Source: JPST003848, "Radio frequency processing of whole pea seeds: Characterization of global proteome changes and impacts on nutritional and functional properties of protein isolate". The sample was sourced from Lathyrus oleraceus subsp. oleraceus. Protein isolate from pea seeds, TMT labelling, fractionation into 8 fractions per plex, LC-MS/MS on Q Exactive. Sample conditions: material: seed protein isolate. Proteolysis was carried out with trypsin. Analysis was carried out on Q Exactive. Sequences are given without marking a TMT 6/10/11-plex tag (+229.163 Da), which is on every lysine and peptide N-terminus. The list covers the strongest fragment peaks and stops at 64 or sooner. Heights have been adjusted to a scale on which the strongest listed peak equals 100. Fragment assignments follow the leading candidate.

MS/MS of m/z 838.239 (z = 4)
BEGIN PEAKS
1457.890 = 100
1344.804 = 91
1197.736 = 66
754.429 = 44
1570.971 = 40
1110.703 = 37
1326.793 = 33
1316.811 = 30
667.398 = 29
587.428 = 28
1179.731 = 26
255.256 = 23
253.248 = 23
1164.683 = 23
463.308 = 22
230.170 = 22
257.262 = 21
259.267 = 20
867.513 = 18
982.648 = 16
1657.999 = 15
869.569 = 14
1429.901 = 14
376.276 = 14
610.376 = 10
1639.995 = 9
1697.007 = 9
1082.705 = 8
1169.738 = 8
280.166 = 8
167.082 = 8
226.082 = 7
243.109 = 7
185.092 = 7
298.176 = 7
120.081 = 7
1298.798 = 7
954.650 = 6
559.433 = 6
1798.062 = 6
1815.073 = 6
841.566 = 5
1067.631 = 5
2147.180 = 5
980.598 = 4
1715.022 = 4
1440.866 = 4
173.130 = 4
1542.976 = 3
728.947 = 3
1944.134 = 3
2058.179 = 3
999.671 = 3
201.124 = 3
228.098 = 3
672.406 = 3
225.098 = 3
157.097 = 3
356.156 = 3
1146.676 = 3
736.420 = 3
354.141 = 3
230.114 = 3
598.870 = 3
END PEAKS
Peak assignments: imm F = 120.081; internal PS-CO = 157.097; internal PS-H2O = 167.082; internal LS-CO = 173.130; internal PS = 185.092; internal LS = 201.124; internal TQ = 230.114; whole tag = 230.170; internal QN = 243.109; internal PSL-H2O = 280.166; internal PSL = 298.176; y(1) = 376.276; y(2) = 463.308; a(1) = 559.433; b(1) = 587.428; y(3) = 610.376; y(4) = 667.398; y(5)-H2O = 736.420; y(5) = 754.429; a(4) = 841.566; y(6) = 867.513; b(4) = 869.569; a(5) = 954.650; y(7) = 980.598; b(5) = 982.648; y(8) = 1067.631; a(6) = 1082.705; b(6) = 1110.703; y(9)-H2O = 1146.676; y(9) = 1164.683; a(7) = 1169.738; b(7)-H2O = 1179.731; b(7) = 1197.736; a(8) = 1316.811; b(8)-H2O = 1326.793; b(8) = 1344.804; a(9) = 1429.901; b(9)-NH3 = 1440.866; b(9) = 1457.890; a(10) = 1542.976; b(10) = 1570.971; b(11)-H2O = 1639.995; b(11) = 1657.999; b(12)-H2O = 1697.007; b(12) = 1715.022; b(13)-H2O = 1798.062; b(14) = 1944.134; b(15) = 2058.179
Proposed sequence: KPGQLQSFLLSGTQNQPSLLSGFSK
ID confidence: 0.99
Modifications: only the fixed ones; Chemical formula: C143[13C]12H252N35[15N]3O43; Explained intensity: 86%; Measured neutral mass: 3348.927 Da; Peptide ends: one end was not made by the enzyme; Order taken from the database: P2-Q4, T13-Q14